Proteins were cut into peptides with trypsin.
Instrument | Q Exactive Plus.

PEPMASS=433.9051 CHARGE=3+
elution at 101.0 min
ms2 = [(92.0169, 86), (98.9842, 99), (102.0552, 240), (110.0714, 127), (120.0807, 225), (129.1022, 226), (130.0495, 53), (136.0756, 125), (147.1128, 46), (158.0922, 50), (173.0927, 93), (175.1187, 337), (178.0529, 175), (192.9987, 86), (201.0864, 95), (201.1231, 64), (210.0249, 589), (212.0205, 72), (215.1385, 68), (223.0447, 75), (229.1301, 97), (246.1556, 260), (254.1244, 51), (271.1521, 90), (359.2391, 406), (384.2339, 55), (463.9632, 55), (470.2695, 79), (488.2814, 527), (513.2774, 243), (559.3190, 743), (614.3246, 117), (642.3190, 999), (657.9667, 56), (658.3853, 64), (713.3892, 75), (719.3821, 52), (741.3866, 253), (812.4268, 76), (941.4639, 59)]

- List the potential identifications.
  NRLEEVAEIAR
Chance of being right: 99%

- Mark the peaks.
  y1 175.1187
y2 246.1556
y3 359.2391
y4 488.2814
y5 559.3190
y6 658.3853
b2 271.1521
b3 384.2339
b4 513.2774
b5 642.3190
b6 741.3866
b7 812.4268
b8 941.4639
y1-17 158.0922
y2-17 229.1301
y4-18 470.2695
b2-17 254.1244
a5 614.3246
a6 713.3892
int. AE-28 173.0927
int. AE 201.0864
immonium E 102.0552

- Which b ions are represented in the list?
  b2, b3, b4, b5, b6, b7 and b8.

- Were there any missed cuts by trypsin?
  Yes; the enzyme missed 1, after R2.

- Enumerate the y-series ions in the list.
  y1, y2, y3, y4, y5 and y6.